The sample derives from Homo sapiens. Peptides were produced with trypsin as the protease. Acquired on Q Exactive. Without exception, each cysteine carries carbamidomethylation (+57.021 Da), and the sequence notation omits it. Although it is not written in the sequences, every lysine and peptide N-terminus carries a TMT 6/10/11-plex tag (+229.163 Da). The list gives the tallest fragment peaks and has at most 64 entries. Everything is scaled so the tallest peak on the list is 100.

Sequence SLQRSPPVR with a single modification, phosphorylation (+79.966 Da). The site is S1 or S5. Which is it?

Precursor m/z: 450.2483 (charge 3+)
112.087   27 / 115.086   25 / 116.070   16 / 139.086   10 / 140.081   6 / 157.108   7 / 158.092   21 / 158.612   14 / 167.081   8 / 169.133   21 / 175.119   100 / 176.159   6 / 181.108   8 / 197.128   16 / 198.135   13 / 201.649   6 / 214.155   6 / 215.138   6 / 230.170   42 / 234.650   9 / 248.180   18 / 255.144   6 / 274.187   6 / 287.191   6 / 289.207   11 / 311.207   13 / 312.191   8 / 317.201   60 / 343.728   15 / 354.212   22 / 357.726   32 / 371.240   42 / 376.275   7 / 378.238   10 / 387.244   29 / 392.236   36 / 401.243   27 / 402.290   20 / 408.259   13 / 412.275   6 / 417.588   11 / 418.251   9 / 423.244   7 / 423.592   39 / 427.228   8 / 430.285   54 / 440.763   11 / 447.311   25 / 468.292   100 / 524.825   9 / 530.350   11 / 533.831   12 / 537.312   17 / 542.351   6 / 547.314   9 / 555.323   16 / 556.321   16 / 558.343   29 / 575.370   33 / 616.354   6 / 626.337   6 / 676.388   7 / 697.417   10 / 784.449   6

For b1 at 317.201, b4++ at 357.726 and b2 at 430.285, S5 gives a match and placement on S1 gives none. Assigned site S5: SLQRS(ph)PPVR.

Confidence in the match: almost certain, 99%
Labelled peaks:
| m/z | ion |
|---|---|
| 468.29 | y4 |
| 175.12 | y1 |
| 317.20 | b1 |
| 430.29 | b2 |
| 371.24 | y3 |
| 230.17 | intact tag |
| 392.24 | b5-H3PO4++ |
| 357.73 | b4++ |
| 558.34 | b3 |
| 112.09 | imm R-NH3 |
| 354.21 | y3-NH3 |
| 158.09 | y1-NH3 |
| 169.13 | PV-CO internal |
| 402.29 | a2 |
| 537.31 | y5-H3PO4 |
| 197.13 | PV internal |
| 289.21 | a1 |
| 530.35 | a3 |
| 440.76 | b6-H3PO4++ |
| 417.59 | parent-H3PO4+++ |
| 697.42 | b4-NH3 |
| 234.65 | y4++ |
| 157.11 | y1-H2O |
| 274.19 | y2 |
| 412.28 | b2-H2O |